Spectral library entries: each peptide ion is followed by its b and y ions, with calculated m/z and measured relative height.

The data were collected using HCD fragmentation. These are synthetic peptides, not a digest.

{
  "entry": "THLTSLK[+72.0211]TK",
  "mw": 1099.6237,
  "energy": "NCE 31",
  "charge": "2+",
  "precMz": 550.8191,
  "mzs": [147.113,239.114,248.160,352.198,448.277,453.246,477.766,500.295,540.278,561.361,648.393,749.440,862.524,954.525,999.583],
  "intensities": [100,93,13,29,12,5,1,23,4,3,13,44,63,1,1],
  "assignment": ["y1","b2","y2","b3","y3","b4","b8^2","y8^2","b5","y4","y5","y6","y7","b8","y8"]
}

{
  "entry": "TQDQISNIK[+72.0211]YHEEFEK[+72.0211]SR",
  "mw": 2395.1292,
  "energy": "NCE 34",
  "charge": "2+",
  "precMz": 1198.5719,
  "mzs": [175.119,230.114,262.151,345.140,462.267,473.199,586.283,591.310,738.378,787.358,867.421,900.442,962.476,996.463,1084.019,1133.522,1296.585,1496.702,1609.786,1723.829,1810.861,1923.945],
  "intensities": [24,54,19,39,34,52,15,14,30,9,42,15,8,54,8,100,82,84,26,26,44,12],
  "assignment": ["y1","b2","y2","b3","y3","b4","b5","y4","y5","b7","y6","b8","y14^2","y7","y16^2","y8","y9","y10","y11","y12","y13","y14"]
}

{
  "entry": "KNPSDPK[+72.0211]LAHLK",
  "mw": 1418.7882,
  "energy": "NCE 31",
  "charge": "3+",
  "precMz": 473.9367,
  "mzs": [147.113,199.132,214.119,234.650,260.197,320.158,391.250,397.256,420.217,439.777,468.293,497.290,542.257,580.807,581.377,589.332,637.349,639.310,646.354,781.493,839.426,878.546,993.573,1023.547,1080.605,1160.606],
  "intensities": [52,10,1,2,38,3,7,35,4,100,41,10,55,9,70,32,2,9,7,8,8,15,3,3,5,1],
  "assignment": ["y1","y3^2","b4^2","y4^2","y2","b6^2","y6^2","y3","b7^2","y7^2","y4","y8^2","b5","b10^2","y5","y10^2","b11^2","b6","y11^2","y6","b7","y7","y8","b9","y9","b10"]
}

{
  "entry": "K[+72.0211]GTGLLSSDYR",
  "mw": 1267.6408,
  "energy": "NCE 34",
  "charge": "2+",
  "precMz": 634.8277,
  "mzs": [175.119,258.145,338.182,359.193,416.214,453.209,529.298,540.241,627.273,740.357,853.441,910.463,1011.511,1068.532],
  "intensities": [17,32,100,28,8,5,7,11,58,66,20,59,49,53],
  "assignment": ["y1","b2","y2","b3","b4","y3","b5","y4","y5","y6","y7","y8","y9","y10"]
}

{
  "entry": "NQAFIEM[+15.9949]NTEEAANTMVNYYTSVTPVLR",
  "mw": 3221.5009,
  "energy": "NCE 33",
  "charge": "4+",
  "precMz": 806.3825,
  "mzs": [175.119,243.109,288.203,314.146,461.214,484.324,585.372,684.440,771.472,872.520,1035.583,1312.690],
  "intensities": [100,60,25,28,10,21,29,16,29,45,16,22],
  "assignment": ["y1","b2","y2","b3","b4","y4","y5","y6","y7","y8","y9","y11"]
}

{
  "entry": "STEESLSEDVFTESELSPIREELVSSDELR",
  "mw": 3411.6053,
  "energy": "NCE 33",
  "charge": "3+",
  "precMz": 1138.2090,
  "mzs": [175.119,189.087,288.203,417.246,871.968,936.489,980.005,1044.526,1095.050,1168.584,1218.119,1275.632,1340.153,1383.669,1440.211,1483.728],
  "intensities": [28,12,29,23,12,12,18,12,27,41,38,21,35,100,32,37],
  "assignment": ["y1","b2","y2","y3","y15^2","y16^2","y17^2","y18^2","y19^2","y20^2","y21^2","y22^2","y23^2","y24^2","y25^2","y26^2"]
}

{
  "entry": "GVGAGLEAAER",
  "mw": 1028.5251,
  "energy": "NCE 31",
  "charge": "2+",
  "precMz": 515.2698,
  "mzs": [157.097,175.119,214.119,285.156,375.199,446.236,575.278,584.304,688.362,745.384,873.442],
  "intensities": [38,100,10,4,3,8,2,2,5,10,14],
  "assignment": ["b2","y1","b3","b4","y3","y4","y5","b7","y6","y7","y9"]
}

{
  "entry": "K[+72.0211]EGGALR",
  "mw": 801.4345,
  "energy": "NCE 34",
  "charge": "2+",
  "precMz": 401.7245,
  "mzs": [175.119,288.203,330.166,359.240,416.262,473.283],
  "intensities": [100,11,39,12,1,49],
  "assignment": ["y1","y2","b2","y3","y4","y5"]
}